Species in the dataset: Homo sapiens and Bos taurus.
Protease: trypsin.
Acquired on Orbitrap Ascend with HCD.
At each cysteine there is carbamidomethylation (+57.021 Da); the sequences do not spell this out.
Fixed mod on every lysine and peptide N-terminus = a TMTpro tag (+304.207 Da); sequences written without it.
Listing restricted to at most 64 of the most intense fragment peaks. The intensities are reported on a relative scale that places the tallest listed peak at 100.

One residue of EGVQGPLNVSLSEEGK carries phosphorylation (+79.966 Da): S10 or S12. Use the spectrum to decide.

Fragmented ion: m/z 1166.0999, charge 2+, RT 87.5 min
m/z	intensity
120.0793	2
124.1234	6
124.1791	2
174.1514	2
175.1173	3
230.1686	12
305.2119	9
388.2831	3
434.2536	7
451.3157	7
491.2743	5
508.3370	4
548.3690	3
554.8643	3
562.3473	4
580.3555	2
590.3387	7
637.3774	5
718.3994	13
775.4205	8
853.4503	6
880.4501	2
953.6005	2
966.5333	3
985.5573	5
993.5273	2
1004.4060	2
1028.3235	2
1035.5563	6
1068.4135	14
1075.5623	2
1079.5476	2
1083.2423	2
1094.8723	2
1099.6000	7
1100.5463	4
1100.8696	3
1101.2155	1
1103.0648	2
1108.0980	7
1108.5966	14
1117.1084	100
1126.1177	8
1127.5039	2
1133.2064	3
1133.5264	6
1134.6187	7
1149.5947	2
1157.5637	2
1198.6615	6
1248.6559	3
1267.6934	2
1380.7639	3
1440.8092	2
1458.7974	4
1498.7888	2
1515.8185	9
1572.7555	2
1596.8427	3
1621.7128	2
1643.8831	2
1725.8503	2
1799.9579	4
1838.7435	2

There is a fit between y5+ at 853.4503 and y6+ at 966.5333 and S10, and none between y5+ at 853.4503 and y6+ at 966.5333 and S12. It is on S10, making the peptide EGVQGPLNVS[+79.9663]LSEEGK.

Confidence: 99%
Peak assignments:
* 305.2119 = intact tag
* 434.2536 = b1+
* 451.3157 = y1+
* 491.2743 = b2+
* 508.3370 = y2+
* 562.3473 = a3+
* 590.3387 = b3+
* 637.3774 = y3+
* 718.3994 = b4+
* 775.4205 = b5+
* 853.4503 = y5+
* 966.5333 = y6+
* 985.5573 = b7+
* 1035.5563 = y7-H3PO4+
* 1099.6000 = b8+
* 1117.1084 = parent-H3PO4++
* 1133.5264 = y7+
* 1134.6187 = y8-H3PO4+
* 1198.6615 = b9+
* 1248.6559 = y9-H3PO4+
* 1267.6934 = b10-H3PO4+
* 1380.7639 = b11-H3PO4+
* 1458.7974 = y11-H3PO4+
* 1515.8185 = y12-H3PO4+
* 1596.8427 = b13-H3PO4+
* 1643.8831 = y13-H3PO4+
* 1799.9579 = y15-H3PO4+